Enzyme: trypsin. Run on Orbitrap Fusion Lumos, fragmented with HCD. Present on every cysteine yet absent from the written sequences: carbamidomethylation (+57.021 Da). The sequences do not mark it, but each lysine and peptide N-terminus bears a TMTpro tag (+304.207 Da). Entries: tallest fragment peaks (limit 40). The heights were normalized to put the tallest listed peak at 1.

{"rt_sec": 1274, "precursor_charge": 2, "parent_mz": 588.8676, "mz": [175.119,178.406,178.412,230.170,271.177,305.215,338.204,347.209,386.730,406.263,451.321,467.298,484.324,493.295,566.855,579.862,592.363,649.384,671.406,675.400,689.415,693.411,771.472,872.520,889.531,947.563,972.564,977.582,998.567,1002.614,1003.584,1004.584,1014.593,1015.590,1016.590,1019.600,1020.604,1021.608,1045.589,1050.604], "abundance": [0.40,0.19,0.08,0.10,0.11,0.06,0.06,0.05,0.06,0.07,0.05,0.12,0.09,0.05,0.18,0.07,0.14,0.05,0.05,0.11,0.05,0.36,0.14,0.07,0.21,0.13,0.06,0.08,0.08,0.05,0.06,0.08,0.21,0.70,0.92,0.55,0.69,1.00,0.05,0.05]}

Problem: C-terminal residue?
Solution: Residue: arginine (R).

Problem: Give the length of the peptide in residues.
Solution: Its length is 8 residues.

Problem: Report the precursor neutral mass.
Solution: 1175.721 Da, i.e. (m/z − 1.00728) × 2.

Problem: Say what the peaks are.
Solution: y1+ +R = 175.119 | y4+ +PVL = 484.324 | y7+ +SVT = 771.472 | b1+ +T = 406.263 | b2+ +S = 493.295 | b3+ +V = 592.363 | b4+ +T = 693.411 | b6+ +PV = 889.531 | b7+ +L = 1002.614 | y2-NH3+ = 271.177 | y4-NH3+ = 467.298 | b4-H2O+ = 675.400 | precursor-H2O++ = 579.862 | tag ion = 305.215

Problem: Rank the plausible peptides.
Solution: TSVTPVLR, probability 99%